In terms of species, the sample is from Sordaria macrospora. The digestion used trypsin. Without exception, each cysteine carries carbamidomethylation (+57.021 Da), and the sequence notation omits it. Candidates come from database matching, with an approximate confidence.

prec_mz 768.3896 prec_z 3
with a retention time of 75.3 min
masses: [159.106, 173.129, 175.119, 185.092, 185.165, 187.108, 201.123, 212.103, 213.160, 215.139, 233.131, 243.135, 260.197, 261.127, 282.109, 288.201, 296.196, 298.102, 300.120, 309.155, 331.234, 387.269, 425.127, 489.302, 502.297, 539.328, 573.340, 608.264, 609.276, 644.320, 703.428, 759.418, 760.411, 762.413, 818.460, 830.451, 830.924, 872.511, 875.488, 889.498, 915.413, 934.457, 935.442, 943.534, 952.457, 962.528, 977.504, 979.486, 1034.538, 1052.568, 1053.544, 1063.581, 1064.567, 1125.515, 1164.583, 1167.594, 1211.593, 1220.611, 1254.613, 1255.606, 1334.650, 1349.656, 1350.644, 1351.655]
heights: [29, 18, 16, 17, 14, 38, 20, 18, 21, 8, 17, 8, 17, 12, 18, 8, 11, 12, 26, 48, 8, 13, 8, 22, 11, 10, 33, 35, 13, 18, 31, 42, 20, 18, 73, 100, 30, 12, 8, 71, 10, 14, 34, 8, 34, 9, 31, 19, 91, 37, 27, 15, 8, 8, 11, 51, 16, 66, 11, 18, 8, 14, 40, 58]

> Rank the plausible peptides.
  LSLENSPPNPSDYADTLSAAIK (confidence 90%)

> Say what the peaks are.
| m/z | ion |
|---|---|
| 260.20 | y2 +IK |
| 331.23 | y3 +A |
| 489.30 | y5 +SA |
| 703.43 | y7 +TL |
| 818.46 | y8 +D |
| 889.50 | y9 +A |
| 1052.57 | y10 +Y |
| 1167.59 | y11 +D |
| 1254.61 | y12 +S |
| 1351.66 | y13 +P |
| 201.12 | b2 +LS |
| 644.32 | b6 |
| 952.46 | b9 +PPN |
| 1034.54 | y10-H2O |
| 1334.65 | y13-NH3 |
| 296.20 | b3-H2O |
| 934.46 | b9-H2O |
| 935.44 | b9-NH3 |
| 173.13 | a2 |
| 282.11 | int PSD-H2O |
| 300.12 | int PSD |
| 309.16 | int PPN |
| 608.26 | int PPNPSD |
Looks chimeric with: SVEGEGFAWADVLR (2+), giving y1 175.12, b2 187.11, y2 288.20, y3 387.27, y4 502.30, y6 759.42, y7 830.45, y11 1220.61